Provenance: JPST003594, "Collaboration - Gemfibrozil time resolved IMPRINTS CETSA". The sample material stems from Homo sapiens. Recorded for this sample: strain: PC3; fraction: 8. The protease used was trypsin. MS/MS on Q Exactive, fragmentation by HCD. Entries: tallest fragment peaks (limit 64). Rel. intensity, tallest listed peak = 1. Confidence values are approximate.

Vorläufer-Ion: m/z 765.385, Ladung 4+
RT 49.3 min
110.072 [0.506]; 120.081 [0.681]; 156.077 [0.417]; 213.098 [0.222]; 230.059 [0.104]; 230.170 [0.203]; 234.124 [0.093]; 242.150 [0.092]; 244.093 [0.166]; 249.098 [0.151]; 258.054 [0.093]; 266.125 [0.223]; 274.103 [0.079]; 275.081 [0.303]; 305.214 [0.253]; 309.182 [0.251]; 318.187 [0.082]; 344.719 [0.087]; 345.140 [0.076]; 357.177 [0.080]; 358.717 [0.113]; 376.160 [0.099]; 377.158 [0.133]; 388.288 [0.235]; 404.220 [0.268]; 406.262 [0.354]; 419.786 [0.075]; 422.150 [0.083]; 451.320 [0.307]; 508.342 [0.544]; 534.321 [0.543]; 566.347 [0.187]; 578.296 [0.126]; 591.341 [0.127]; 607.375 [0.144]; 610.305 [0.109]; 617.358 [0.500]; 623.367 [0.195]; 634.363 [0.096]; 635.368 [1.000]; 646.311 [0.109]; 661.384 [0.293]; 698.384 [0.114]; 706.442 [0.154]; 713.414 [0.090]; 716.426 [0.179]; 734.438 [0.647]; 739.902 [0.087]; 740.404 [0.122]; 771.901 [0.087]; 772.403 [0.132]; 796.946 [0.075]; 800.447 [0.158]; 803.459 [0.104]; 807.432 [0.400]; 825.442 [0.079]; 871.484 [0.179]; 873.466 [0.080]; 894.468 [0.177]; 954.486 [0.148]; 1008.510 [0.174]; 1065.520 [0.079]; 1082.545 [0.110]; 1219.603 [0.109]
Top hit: (tmtpro)-TQTVC(cam)NFTDGALVQHQEW(ox)DGK(tmtpro)
Reliability: 90%
Also possible: -
Elemental formula: C120[13C]14H206N32[15N]4O43S; Calculated mass: 3057.5111 Da; Intensity explained: 68%; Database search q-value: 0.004; Observed mass: 3057.511 Da; Order not fixed by the main ion series: F7-Q14
Assigned peaks: {"y1": 451.320, "y2": 508.342, "y3": 623.367, "y4": 825.442, "y5": 954.486, "y6": 1082.545, "y7": 1219.603, "y7(2+)": 610.305, "b1": 406.262, "b2": 534.321, "b3": 635.368, "b4": 734.438, "b5": 894.468, "b6": 1008.510, "y4-H2O": 807.432, "y4-H2O(2+)": 404.220, "y6-NH3": 1065.520, "y10-NH3(2+)": 771.901, "b3-H2O": 617.358, "b4-H2O": 716.426, "a3": 607.375, "a4": 706.442, "int(GAL)": 242.150, "int(DGA)": 244.093, "int(QH)": 266.125, "int(TDG)": 274.103, "int(C(cam)N)": 275.081, "int(TDGA)": 345.140, "int(DGAL)": 357.177, "int(C(cam)NF)": 422.150, "Imm-H": 110.072, "Imm-F": 120.081, "whole tag": 305.214, "y10-NH3(2+)+i": 772.403}